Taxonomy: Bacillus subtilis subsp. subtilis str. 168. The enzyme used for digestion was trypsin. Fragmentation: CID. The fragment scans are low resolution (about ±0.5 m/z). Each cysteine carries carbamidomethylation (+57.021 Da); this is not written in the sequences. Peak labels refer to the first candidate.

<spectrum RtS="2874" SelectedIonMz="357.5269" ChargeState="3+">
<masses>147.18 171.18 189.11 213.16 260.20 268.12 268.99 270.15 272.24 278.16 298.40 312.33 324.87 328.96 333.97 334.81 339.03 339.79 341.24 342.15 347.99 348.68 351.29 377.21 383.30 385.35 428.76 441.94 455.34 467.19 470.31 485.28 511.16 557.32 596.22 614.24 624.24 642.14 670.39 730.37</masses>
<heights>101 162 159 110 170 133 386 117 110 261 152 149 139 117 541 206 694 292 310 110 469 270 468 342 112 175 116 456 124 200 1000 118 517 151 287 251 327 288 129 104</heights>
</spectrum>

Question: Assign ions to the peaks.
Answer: b7^2 = 347.99, b5^2 = 268.99, y3 = 377.21, y2 = 278.16, b2 = 171.18, y3^2 = 189.11, b6^2 = 312.33, y5^2 = 268.12, y1 = 147.18

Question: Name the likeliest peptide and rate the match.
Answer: GIHLDSAVMK
Chance of being right: 98%
Alternatives: none close

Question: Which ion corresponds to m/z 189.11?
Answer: For m/z 189.11, the assignment is y3^2: the last 3 residues (VMK), charge 2+.

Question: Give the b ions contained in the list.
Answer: b2, b5, b6 and b7.

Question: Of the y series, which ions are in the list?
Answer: y1, y2, y3 and y5.

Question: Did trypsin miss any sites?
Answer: Missed sites: 0.